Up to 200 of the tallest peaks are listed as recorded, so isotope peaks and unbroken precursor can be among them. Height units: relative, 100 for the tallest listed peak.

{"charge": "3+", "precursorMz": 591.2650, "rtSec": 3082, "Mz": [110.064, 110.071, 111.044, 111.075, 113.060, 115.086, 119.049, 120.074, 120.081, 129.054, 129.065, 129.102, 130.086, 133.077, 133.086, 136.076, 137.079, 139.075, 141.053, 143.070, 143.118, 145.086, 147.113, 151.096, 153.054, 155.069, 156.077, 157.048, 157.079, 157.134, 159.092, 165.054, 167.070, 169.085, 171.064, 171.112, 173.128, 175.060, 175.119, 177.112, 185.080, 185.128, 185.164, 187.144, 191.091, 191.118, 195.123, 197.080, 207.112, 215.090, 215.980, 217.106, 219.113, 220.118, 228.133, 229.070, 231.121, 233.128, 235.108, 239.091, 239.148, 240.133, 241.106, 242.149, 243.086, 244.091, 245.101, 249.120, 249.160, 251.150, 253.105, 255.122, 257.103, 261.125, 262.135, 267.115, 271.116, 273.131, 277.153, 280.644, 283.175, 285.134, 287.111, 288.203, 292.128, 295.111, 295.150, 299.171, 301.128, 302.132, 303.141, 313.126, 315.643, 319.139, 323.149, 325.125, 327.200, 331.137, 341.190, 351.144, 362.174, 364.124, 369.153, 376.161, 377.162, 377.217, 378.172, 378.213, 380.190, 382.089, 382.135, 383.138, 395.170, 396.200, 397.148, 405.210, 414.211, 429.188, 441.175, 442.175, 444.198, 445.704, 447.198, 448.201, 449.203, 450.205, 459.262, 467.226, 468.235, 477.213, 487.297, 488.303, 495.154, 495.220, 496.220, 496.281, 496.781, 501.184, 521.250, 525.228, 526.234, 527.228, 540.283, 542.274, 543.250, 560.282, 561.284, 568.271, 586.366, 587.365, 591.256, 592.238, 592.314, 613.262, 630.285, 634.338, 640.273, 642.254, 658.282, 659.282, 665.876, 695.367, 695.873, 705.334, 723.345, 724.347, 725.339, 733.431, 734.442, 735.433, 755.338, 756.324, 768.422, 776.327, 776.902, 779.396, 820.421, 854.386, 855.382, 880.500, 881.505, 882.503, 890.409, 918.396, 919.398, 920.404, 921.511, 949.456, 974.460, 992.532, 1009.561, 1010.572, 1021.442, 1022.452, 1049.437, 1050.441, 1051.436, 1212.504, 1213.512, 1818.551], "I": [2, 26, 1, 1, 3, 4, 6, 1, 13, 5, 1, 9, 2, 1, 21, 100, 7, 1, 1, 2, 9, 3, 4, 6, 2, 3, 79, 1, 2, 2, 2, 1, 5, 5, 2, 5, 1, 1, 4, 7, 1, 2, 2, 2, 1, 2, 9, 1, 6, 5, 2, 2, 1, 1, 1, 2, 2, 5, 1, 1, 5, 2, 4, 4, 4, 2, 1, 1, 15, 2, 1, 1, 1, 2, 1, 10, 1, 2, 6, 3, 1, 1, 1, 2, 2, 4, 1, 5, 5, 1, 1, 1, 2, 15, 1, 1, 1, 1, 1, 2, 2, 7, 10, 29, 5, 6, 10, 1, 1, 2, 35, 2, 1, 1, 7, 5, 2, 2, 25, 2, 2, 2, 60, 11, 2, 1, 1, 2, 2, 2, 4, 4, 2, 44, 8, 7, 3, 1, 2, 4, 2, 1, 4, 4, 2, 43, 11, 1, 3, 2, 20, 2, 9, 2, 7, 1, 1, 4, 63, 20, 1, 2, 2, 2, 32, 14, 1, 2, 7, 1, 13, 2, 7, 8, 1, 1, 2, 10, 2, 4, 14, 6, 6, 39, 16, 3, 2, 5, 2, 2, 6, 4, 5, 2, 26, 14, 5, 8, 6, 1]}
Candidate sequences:
1) DEHIYPYMYLAGYH, probability 0.99
Modified residues: none
Molecular formula: C84H110N18O23S
Monoisotopic mass: 1770.7712 Da
Intensity explained: 65%
Cleavages seen: 11 of 13
Order not shown by the fragments: D1-H3
Labelled peaks: 110.071 immonium H | 111.075 immonium H M+1 | 129.065 int. AG | 136.076 immonium Y | 137.079 immonium Y M+1 | 156.077 y1 | 157.079 y1 M+1 | 157.134 int. LA-CO | 185.128 int. LA | 233.128 int. YP-CO | 242.149 int. LAG | 249.160 int. IY-CO | 251.150 int. HI | 261.125 int. YP | 267.115 int. YM-CO | 277.153 int. IY | 280.644 y5 2+ | 292.128 int. AGY | 295.111 int. YM | 301.128 y2-H2O | 302.132 y2-H2O M+1 | 319.139 y2 | 362.174 y6 2+ | 364.124 b3-H2O | 376.161 y3 | 377.162 y3 M+1 | 378.172 b6 2+ | 380.190 int. EHI | 382.135 b3 | 383.138 b3 M+1 | 405.210 int. YLAG | 414.211 int. HIY | 429.188 y4-H2O | 447.198 y4 | 448.201 y4 M+1 | 449.203 y4 M+2 | 467.226 a4 | 477.213 b4-H2O | 495.220 b4 | 496.220 b4 M+1 | 525.228 b8 2+ | 560.282 y5 | 561.284 y5 M+1 | 630.285 a5 | 640.273 b5-H2O | 658.282 b5 | 659.282 b5 M+1 | 723.345 y6 | 724.347 y6 M+1 | 755.338 b6 | 854.386 y7 | 855.382 y7 M+1 | 890.409 a7 | 918.396 b7 | 919.398 b7 M+1 | 920.404 b7 M+2 | 1021.442 a8 | 1022.452 a8 M+1 | 1049.437 b8 | 1050.441 b8 M+1 | 1051.436 b8 M+2 | 1212.504 b9 | 1213.512 b9 M+1

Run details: Sample source (organism): Homo sapiens. Fragmented using HCD.